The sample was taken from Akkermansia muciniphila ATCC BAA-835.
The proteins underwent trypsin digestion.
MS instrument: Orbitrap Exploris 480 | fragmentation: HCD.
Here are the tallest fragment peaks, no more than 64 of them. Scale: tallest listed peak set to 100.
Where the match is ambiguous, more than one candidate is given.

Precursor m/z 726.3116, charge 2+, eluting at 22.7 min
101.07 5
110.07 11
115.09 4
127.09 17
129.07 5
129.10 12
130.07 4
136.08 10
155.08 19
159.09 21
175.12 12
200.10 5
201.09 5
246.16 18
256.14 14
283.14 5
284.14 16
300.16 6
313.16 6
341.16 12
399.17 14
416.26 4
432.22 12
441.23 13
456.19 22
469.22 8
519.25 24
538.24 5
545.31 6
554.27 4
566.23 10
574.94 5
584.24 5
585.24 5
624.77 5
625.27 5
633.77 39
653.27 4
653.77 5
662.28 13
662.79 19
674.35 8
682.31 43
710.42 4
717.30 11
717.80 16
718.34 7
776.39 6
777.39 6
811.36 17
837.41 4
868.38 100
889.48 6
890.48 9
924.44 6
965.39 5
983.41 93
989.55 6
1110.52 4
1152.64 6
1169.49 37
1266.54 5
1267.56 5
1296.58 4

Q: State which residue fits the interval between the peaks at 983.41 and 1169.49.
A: The gap amounts to 186.08; the matching residue is tryptophan (W) at residue mass 186.08.

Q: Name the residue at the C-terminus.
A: Arginine, R.

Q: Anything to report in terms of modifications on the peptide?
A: The answer is no.

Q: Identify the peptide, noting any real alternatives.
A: GAGPWDGEYSGEAR
Match confidence: 99%

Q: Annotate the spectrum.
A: {"175.12": "y1+", "246.16": "y2+", "432.22": "y4+", "519.25": "y5+", "682.31": "y6+", "811.36": "y7+", "868.38": "y8+", "983.41": "y9+", "1169.49": "y10+", "1266.54": "y11+", "633.77": "y11++", "662.28": "y12++", "129.07": "b2+", "283.14": "b4+", "469.22": "b5+", "584.24": "b6+", "965.39": "y9-H2O+", "624.77": "y11-H2O++", "625.27": "y11-NH3++", "653.77": "y12-NH3++", "566.23": "b6-H2O+", "101.07": "a2+", "441.23": "a5+", "717.80": "precursor-NH3++", "127.09": "internal GP-CO", "155.08": "internal GP", "201.09": "internal EA", "256.14": "internal PW-CO", "284.14": "internal PW", "341.16": "internal GPW", "399.17": "internal PWD", "456.19": "internal GPWD", "136.08": "imm Y", "159.09": "imm W", "662.79": "y12++ isotope"}

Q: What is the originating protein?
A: Alpha-2-macroglobulin domain protein (Amuc_1565, B2ULJ9), residues 147 to 160.